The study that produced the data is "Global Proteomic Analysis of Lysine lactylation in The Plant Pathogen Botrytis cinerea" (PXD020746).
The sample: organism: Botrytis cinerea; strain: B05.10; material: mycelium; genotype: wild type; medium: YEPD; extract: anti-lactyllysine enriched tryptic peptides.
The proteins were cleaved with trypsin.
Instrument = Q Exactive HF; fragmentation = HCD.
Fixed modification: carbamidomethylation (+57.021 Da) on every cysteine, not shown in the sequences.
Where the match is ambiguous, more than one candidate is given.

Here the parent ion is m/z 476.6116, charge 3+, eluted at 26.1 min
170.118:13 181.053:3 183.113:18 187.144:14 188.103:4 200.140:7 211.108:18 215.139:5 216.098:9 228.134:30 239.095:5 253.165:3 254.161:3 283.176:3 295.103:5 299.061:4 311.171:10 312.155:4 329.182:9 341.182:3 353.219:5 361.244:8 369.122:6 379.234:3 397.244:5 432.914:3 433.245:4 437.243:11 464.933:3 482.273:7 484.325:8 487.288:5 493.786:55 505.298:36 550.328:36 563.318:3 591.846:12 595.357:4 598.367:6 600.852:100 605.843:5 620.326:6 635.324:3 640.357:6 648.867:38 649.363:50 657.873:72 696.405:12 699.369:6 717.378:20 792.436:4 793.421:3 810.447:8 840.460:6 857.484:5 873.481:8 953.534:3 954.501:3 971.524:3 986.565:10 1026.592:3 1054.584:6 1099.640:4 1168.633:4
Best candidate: INTLIRPDGSK(hib)K, 0.80; INTLIRPDGSKK(hib), 0.05
Positional isomers that this scan does not fully resolve.
Fragment ions for the leading candidate: y2 at 361.244; y4 at 505.298; y5 at 620.326; y6 at 717.378; y7 at 873.481; y7²⁺ at 437.243; y8 at 986.565; y8²⁺ at 493.786; y9 at 1099.640; y9²⁺ at 550.328; y10²⁺ at 600.852; y11²⁺ at 657.873; b2 at 228.134; b3 at 329.182; y4-H2O at 487.288; y6-H2O at 699.369; y10-H2O²⁺ at 591.846; y11-H2O²⁺ at 648.867; y11-NH3²⁺ at 649.363; b2-NH3 at 211.108; b3-H2O at 311.171; b3-NH3 at 312.155; a2 at 200.140; internal TL-CO at 187.144; internal NT-CO at 188.103; internal TL at 215.139; internal NT at 216.098; internal RP at 254.161; internal IRPD at 482.273; internal TLIR at 484.325